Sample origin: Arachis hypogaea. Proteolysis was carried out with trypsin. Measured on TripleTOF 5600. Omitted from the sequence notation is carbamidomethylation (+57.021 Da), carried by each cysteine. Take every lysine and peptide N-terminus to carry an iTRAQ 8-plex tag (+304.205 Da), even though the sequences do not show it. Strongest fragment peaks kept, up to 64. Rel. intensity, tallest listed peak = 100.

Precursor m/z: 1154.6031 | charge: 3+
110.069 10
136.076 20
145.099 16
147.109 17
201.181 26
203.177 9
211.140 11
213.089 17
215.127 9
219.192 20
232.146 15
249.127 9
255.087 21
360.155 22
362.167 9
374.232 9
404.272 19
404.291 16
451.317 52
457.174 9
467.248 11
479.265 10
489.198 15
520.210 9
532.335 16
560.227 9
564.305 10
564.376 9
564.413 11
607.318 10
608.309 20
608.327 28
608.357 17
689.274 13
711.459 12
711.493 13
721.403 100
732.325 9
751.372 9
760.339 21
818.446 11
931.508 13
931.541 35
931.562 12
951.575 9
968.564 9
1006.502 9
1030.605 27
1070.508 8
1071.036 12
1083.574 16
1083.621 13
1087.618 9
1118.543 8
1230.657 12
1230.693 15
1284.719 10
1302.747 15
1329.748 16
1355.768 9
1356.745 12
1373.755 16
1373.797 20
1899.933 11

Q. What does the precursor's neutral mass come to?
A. That works out to 3460.787 Da: (m/z − 1.00728) × 3.

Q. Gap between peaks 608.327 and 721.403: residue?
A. The observed gap, 113.076, agrees with the residue mass of leucine or isoleucine (L/I), 113.084.

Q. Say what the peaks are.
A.
* 451.317 = y1
* 564.413 = y2
* 711.459 = y3
* 968.564 = y5
* 1230.657 = y7
* 1329.748 = y8
* 608.327 = b3
* 721.403 = b4
* 818.446 = b5
* 931.541 = b6
* 1030.605 = b7
* 1087.618 = b8
* 1302.747 = b10
* 1373.755 = b11
* 607.318 = y7-NH3++
* 1284.719 = b10-H2O
* 1355.768 = b11-H2O
* 1356.745 = b11-NH3
* 360.155 = PDF internal
* 362.167 = VFD internal
* 489.198 = PDFE internal
* 689.274 = PDFEAE internal

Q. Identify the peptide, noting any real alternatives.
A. SSELPLVGNTAPDFEAEAVFDQEFIK
Chance of being right: 0.99